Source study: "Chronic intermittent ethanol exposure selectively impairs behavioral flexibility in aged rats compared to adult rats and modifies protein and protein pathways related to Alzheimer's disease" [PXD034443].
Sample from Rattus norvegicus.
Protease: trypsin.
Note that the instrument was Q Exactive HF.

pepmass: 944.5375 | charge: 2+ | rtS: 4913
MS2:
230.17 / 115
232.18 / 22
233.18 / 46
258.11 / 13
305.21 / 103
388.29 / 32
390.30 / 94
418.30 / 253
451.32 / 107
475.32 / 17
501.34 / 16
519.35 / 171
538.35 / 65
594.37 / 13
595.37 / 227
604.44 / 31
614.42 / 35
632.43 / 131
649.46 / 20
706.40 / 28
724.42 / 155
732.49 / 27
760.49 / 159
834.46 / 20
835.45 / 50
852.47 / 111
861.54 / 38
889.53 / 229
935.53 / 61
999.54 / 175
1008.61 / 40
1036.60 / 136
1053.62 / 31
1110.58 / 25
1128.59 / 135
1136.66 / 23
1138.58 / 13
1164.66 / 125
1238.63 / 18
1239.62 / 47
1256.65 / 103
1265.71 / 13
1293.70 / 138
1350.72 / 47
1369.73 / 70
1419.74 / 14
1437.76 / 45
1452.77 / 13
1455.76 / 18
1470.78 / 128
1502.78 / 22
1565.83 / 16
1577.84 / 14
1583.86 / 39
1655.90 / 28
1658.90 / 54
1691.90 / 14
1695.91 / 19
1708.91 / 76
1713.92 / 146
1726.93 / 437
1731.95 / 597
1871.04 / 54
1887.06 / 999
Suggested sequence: (tmtpro)-LTLQEFQEGSK(tmtpro)
Chance of being right: 99%
Elemental formula: C72[13C]14H140N16[15N]4O26; Bonds covered: 10 of 10; Protein match: Neuronal calcium sensor 1 (Ncs1, P62168); Protein positions: 164-174
Peak labels:
| m/z | ion |
|---|---|
| 258.11 | internal QE |
| 305.21 | intact tag |
| 390.30 | a1 |
| 418.30 | b1 |
| 451.32 | y1 |
| 501.34 | b2-H2O |
| 519.35 | b2 |
| 538.35 | y2 |
| 595.37 | y3 |
| 604.44 | a3 |
| 614.42 | b3-H2O |
| 632.43 | b3 |
| 706.40 | y4-H2O |
| 724.42 | y4 |
| 732.49 | a4 |
| 760.49 | b4 |
| 834.46 | y5-H2O |
| 835.45 | y5-NH3 |
| 852.47 | y5 |
| 861.54 | a5 |
| 889.53 | b5 |
| 935.53 | precursor-H2O^2 |
| 999.54 | y6 |
| 1008.61 | a6 |
| 1036.60 | b6 |
| 1110.58 | y7-H2O |
| 1128.59 | y7 |
| 1136.66 | a7 |
| 1164.66 | b7 |
| 1238.63 | y8-H2O |
| 1239.62 | y8-NH3 |
| 1256.65 | y8 |
| 1265.71 | a8 |
| 1293.70 | b8 |
| 1350.72 | b9 |
| 1369.73 | y9 |
| 1419.74 | b10-H2O |
| 1437.76 | b10 |
| 1452.77 | y10-H2O |
| 1470.78 | y10 |